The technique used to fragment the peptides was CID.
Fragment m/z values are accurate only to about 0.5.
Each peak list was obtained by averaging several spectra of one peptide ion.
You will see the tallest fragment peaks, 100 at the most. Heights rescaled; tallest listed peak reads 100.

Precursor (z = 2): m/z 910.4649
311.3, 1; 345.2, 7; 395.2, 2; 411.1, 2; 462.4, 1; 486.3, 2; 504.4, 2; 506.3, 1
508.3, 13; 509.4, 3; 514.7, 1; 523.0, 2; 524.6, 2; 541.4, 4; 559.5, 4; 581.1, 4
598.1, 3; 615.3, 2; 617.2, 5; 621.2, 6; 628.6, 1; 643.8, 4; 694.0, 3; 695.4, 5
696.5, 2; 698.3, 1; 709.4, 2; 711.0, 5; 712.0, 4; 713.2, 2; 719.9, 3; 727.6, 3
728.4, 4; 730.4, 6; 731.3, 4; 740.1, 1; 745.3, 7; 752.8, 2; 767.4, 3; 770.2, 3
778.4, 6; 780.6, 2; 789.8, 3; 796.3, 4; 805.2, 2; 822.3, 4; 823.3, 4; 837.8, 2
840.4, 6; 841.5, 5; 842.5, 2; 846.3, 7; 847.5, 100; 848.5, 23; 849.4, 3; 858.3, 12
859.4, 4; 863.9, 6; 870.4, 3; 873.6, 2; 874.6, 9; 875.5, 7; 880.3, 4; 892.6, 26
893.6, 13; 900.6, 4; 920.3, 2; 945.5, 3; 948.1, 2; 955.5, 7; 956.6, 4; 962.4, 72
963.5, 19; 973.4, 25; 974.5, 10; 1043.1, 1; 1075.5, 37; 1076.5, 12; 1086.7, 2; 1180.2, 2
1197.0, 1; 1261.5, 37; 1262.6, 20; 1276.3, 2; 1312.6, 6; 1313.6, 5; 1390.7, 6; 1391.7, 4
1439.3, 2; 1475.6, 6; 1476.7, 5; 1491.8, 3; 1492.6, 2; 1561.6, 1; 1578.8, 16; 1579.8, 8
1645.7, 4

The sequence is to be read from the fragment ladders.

The precursor sits at m/z 910.4649 with charge 2+, so the neutral mass is 1818.915 Da.

With water plus a proton (19.018) as the starting point, the y ladder from the C-terminus reads:
y 345.2: +326.2 = maybe Y + Y
y 508.3: +163.1 = Y
y 621.2: +112.9 = L/I
y 847.5: +226.3 = a gap, perhaps E + P, or L/I + L/I
y 962.4: +114.9 = D
y 1075.5: +113.1 = L/I
y 1261.5: +186.0 = W
y 1390.7: +129.2 = E
y 1491.8: +101.1 = T
y 1578.8: +87.0 = S
The whole peptide (MH+) lies 241.1 above the last y ion, matching a gap, perhaps K/Q + L/I

b ions read from the N-terminal end; the starting point is a proton (1.007):
b 745.3: +744.3 = an unassigned stretch
b 858.3: +113.0 = L/I
b 973.4: +115.1 = D
b 1312.6: +339.2 = an unassigned stretch
b 1475.6: +163.0 = Y
b 1645.7: +170.1 = a gap, perhaps A + V, or G + L/I
Mass difference, last b ion to MH+ minus H2O: 156.2 = R

The steps fix (241.1 Da)STEWLD(226.3 Da)LY(170.1 Da)R, where a mass stands for residues that they leave open. L stands for leucine or isoleucine, which have the same mass.

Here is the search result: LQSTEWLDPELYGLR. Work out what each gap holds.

The gap of 241.1 is LQ, calculated 241.143.
The gap of 226.3 is PE, calculated 226.095.
The gap of 170.1 is GL, calculated 170.106.
Its calculated mass is 1818.915 Da, and the precursor gives 1818.915.

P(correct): 99%
Interpreted peaks:
  345.2 y3
  508.3 y4
  509.4 y4 13C
  621.2 y5
  728.4 b6-NH3
  745.3 b6
  789.8 y13++
  840.4 b7-H2O
  847.5 y7
  848.5 y7 13C
  858.3 b7
  859.4 b7 13C
  955.5 b8-H2O
  956.6 b8-H2O 13C
  962.4 y8
  963.5 y8 13C
  973.4 b8
  974.5 b8 13C
  1075.5 y9
  1076.5 y9 13C
  1261.5 y10
  1262.6 y10 13C
  1312.6 b11
  1313.6 b11 13C
  1390.7 y11
  1391.7 y11 13C
  1475.6 b12
  1476.7 b12 13C
  1491.8 y12
  1578.8 y13
  1579.8 y13 13C
  1645.7 b14